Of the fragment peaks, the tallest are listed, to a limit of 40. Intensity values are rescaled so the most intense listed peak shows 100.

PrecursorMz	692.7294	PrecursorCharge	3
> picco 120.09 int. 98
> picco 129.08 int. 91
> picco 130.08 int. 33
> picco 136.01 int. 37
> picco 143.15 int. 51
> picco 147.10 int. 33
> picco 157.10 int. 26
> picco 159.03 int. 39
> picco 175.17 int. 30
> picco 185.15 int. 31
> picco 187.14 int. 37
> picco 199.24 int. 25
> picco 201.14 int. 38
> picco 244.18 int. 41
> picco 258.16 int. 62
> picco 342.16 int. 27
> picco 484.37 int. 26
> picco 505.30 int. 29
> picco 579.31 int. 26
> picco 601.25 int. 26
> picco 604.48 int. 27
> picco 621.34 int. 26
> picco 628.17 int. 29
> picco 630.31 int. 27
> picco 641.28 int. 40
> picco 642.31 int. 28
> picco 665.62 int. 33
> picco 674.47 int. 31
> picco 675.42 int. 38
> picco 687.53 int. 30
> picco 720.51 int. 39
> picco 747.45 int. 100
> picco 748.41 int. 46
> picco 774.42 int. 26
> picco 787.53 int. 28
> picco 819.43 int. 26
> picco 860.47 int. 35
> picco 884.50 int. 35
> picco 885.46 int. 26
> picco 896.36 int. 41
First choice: (cam)-DLDKVSFLLKLPGADFIK
ID confidence: 30%
Measured neutral mass: 2075.166 Da
Peaks accounted for: {"747.45": "y7", "120.09": "Imm-F", "129.08": "y1-H2O", "258.16": "a2", "748.41": "y7 M+1", "896.36": "y16²⁺", "860.47": "y8", "665.62": "b11²⁺", "147.10": "y1", "628.17": "b5", "505.30": "y4-NH3", "774.42": "y14²⁺"}

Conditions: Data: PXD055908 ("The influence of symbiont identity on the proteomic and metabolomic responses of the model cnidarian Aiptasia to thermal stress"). The sample derives from Exaiptasia diaphana. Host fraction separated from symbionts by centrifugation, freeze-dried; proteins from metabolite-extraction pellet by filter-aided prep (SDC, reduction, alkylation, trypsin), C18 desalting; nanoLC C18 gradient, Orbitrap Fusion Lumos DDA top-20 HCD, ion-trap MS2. Sample conditions: material: host tissue fraction (symbionts removed). The protease used was trypsin. Which instrument and fragmentation? Orbitrap Fusion Lumos and HCD. MS2 resolution: low (0.5 m/z tolerance).